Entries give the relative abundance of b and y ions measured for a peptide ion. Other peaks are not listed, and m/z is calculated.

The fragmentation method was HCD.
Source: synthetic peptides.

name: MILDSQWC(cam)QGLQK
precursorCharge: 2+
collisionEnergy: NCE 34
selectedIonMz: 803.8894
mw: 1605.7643
mzs: [147.113,245.132,275.171,388.255,445.277,473.243,573.336,733.366,919.445,1134.536,1249.563,1362.647]
intensities: [22,100,17,8,41,7,20,57,54,26,41,20]
assignment: ["y1","b2","y2","y3","y4","b4","y5","y6","y7","y9","y10","y11"]

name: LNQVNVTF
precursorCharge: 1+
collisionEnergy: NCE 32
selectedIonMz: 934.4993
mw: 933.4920
mzs: [228.134,267.134,356.193,455.261,569.304,668.373]
intensities: [33,8,100,27,19,15]
assignment: ["b2","y2","b3","b4","b5","b6"]

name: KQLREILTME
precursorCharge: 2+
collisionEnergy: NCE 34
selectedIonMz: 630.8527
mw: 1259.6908
mzs: [148.060,257.161,279.101,328.198,370.245,380.149,384.740,441.282,491.806,493.233,526.346,557.326,655.389,768.473,881.557,891.460,982.604,1004.544,1113.645,1132.603]
intensities: [91,6,100,8,3,16,27,37,53,3,8,14,16,31,50,5,41,17,9,17]
assignment: ["y1","b2","y2","b5++","b3","y3","b6++","b7++","b8++","y4","b4","b9++","b5","b6","b7","y7","b8","y8","b9","y9"]

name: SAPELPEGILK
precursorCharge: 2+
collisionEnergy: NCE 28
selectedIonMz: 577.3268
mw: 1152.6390
mzs: [147.113,159.076,260.197,430.302,498.292,656.398,769.482,898.524,995.577]
intensities: [1,3,2,1,100,17,11,5,9]
assignment: ["y1","b2","y2","y4","y9++","y6","y7","y8","y9"]

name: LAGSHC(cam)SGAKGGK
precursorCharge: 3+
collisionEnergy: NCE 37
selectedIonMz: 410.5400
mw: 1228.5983
mzs: [147.113,185.128,204.134,261.156,389.251,451.219,460.288,494.735,517.309,523.246,558.764,604.341,764.372,901.431]
intensities: [46,25,38,100,40,55,5,16,18,34,37,60,89,13]
assignment: ["y1","b2","y2","y3","y4","y9++","y5","y10++","y6","y11++","y12++","y7","y8","y9"]

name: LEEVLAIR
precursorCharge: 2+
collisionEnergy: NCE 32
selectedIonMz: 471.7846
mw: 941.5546
mzs: [175.119,236.666,243.134,288.203,359.240,372.177,472.324,571.393,700.435,829.478]
intensities: [15,2,47,7,23,14,46,33,100,33]
assignment: ["y1","y4++","b2","y2","y3","b3","y4","y5","y6","y7"]

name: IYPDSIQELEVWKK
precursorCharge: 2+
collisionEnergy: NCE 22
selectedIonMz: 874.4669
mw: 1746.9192
mzs: [147.113,275.208,277.155,461.287,560.355,630.353,736.393,817.925,931.525,1059.583,1259.699,1471.779,1473.726]
intensities: [1,2,8,2,2,2,100,8,1,3,2,11,2]
assignment: ["y1","y2","b2","y3","y4","y10++","y12++","y13++","y7","y8","y10","y12","b12"]

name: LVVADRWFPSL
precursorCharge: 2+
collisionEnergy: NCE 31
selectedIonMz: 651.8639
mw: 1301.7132
mzs: [132.102,213.160,219.134,312.228,316.187,420.740,463.255,654.393,805.436,840.473,920.462,987.541,991.500,1090.568,1171.626,1189.636]
intensities: [3,64,12,10,86,2,7,7,7,15,15,100,48,99,5,5]
assignment: ["y1","b2","y2","b3","y3","b7++","y4","b6","y6","b7","y7","b8","y8","y9","b10","y10"]

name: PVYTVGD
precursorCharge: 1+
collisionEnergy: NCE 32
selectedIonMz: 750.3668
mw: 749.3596
mzs: [197.128,290.135,360.192,391.182,461.239,554.246,560.308,617.329]
intensities: [95,27,100,12,95,28,31,6]
assignment: ["b2","y3","b3","y4","b4","y5","b5","b6"]

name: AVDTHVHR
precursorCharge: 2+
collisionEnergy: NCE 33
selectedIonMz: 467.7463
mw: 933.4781
mzs: [171.113,175.119,274.656,286.140,312.178,325.180,382.694,387.187,411.246,432.228,524.246,548.305,623.315,649.353,764.380,863.448]
intensities: [24,53,24,11,33,30,30,2,49,16,11,32,9,40,100,4]
assignment: ["b2","y1","y4++","b3","y2","y5++","y6++","b4","y3","y7++","b5","y4","b6","y5","y6","y7"]

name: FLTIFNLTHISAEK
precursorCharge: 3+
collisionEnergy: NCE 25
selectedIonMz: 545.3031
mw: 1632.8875
mzs: [147.113,261.160,342.687,362.207,434.225,506.775,547.309,580.309,636.851,684.367,687.375,743.917,785.415,898.499,1012.542,1159.611]
intensities: [2,21,1,5,3,4,2,31,15,4,100,10,5,2,3,5]
assignment: ["y1","b2","y6++","b3","y4","y9++","y5","y10++","y11++","y6","y12++","y13++","y7","y8","y9","y10"]

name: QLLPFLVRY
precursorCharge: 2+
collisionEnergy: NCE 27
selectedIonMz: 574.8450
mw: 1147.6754
mzs: [242.150,338.182,355.234,397.732,437.251,454.274,484.308,550.335,697.403,794.456,907.540,1020.624]
intensities: [23,2,23,43,5,7,2,7,7,100,27,2]
assignment: ["b2","y2","b3","y6++","y3","y7++","b8++","y4","y5","y6","y7","y8"]

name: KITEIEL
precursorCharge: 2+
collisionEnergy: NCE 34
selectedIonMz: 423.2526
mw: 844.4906
mzs: [132.102,242.186,261.145,343.234,472.277,585.361,714.403]
intensities: [100,9,5,13,39,36,13]
assignment: ["y1","b2","y2","b3","b4","b5","b6"]